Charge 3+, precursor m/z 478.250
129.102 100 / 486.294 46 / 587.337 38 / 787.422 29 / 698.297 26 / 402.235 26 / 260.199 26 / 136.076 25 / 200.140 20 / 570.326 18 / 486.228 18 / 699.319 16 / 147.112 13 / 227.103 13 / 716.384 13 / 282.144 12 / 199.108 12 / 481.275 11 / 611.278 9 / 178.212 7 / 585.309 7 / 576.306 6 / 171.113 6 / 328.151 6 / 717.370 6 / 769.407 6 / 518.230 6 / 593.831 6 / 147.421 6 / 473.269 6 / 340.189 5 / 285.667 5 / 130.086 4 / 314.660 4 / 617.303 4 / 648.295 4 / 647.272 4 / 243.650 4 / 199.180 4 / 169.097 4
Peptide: AKPTTM(+15.99)AETPELK
Assignment confidence: 0.99
Alternatives: none close
Modifications: oxidation on M6
Formula: C61H105N15O22S
Theoretical neutral mass: 1431.7279 Da
Share of listed intensity explained: 61%
Protein match: LIM and SH3 domain protein Lasp (LOC113500321, A0A7E5W8R7)
Species: Trichoplusia ni
Observed mass: 1431.728 Da
Order not fixed by the main ion series: A1-K2, P3-M6, P10-E11
Labelled peaks: 129.102: y1-H2O; 486.294: y4; 587.337: y5; 787.422: y7; 260.199: y2; 200.140: b2; 147.112: y1; 716.384: y6; 481.275: b5-H2O; 585.309: y11-CH4SO++; 328.151: int(ETP); 717.370: b7; 769.407: y7-H2O; 518.230: int(PTTM(+15.99)A); 340.189: int(PEL); 130.086: y1-NH3; 314.660: b6-H2O++; 617.303: y11++; 647.272: int(PTTM(+15.99)AE); 243.650: y4++

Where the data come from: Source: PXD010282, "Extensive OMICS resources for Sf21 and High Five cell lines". Species listed for the study: Spodoptera frugiperda and Trichoplusia ni. Sample details: strain: High Five; material: cells; extract: tryptic peptides, high pH reversed-phase prefractionated; method: MaxQuant Andromeda peak list, HCD FTMS. Digest: trypsin. Fragment m/z values are singly charged equivalents where a charge could be assigned, and as recorded otherwise.